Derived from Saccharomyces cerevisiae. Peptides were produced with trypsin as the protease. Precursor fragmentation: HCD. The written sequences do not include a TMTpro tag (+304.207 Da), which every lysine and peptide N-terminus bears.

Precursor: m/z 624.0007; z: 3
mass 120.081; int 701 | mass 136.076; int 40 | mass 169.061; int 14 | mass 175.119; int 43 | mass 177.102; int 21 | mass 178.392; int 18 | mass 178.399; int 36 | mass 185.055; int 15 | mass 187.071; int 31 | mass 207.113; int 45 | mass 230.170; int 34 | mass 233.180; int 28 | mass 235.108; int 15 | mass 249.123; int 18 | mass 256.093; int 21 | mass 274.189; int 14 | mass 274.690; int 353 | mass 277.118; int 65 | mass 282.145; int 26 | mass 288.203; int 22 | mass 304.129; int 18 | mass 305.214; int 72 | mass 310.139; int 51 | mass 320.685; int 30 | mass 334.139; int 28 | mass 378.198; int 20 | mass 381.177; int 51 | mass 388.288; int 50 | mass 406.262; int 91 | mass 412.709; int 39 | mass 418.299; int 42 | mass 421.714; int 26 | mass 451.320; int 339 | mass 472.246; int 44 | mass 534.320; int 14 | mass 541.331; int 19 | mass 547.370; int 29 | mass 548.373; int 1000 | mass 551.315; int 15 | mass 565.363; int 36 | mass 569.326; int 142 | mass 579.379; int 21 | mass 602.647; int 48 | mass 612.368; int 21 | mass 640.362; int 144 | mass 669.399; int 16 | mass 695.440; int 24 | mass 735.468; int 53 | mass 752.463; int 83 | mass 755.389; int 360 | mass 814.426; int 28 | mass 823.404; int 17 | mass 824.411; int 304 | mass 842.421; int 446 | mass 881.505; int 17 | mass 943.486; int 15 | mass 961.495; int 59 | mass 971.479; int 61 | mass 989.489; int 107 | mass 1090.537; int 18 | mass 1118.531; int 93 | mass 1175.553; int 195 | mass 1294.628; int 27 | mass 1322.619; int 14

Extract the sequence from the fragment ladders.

The neutral mass of the precursor (m/z 624.0007, 3+) is 1868.980 Da.

Here is the y series, read from the C-terminus and starting from water plus a proton (19.018):
y1 451.320: +432.302 = K(+304.21)
y2 548.373: +97.053 = P
y3 695.440: +147.067 = F
y4 752.463: +57.023 = G
y5 881.505: +129.042 = E
Step from the final y ion to the whole peptide (MH+): 988.48 = unidentified residues

The b ions, taken from the N-terminus, build up from a proton (1.007):
b1 406.262: +405.255 = T with the terminal +304.21
b2 569.326: +163.064 = Y
b3 640.362: +71.036 = A
b4 755.389: +115.027 = D
b5 842.421: +87.032 = S
b6 989.489: +147.068 = F
b7 1118.531: +129.042 = E
b8 1175.553: +57.022 = G
b9 1322.619: +147.066 = F
From the final b ion to the full peptide (MH+, water subtracted): 529.36 = a gap consistent with K(+304.21) + P

The spectrum matches TYADSFEGFPK, whose calculated mass is 1868.981 Da.

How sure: confident, 99%
Matched peaks: imm F at 120.081 | imm Y at 136.076 | AD internal at 187.071 | YA-CO internal at 207.113 | YA internal at 235.108 | FE-CO internal at 249.123 | y2²⁺ at 274.690 | FE internal at 277.118 | whole tag at 305.214 | FEG internal at 334.139 | b1 at 406.262 | y1 at 451.320 | a2 at 541.331 | y2 at 548.373 | b2-H2O at 551.315 | b2 at 569.326 | a3 at 612.368 | b3 at 640.362 | y3 at 695.440 | y4 at 752.463 | b4 at 755.389 | a5 at 814.426 | b5-H2O at 824.411 | b5 at 842.421 | y5 at 881.505 | a6 at 961.495 | b6-H2O at 971.479 | b6 at 989.489 | a7 at 1090.537 | b7 at 1118.531 | b8 at 1175.553 | a9 at 1294.628 | b9 at 1322.619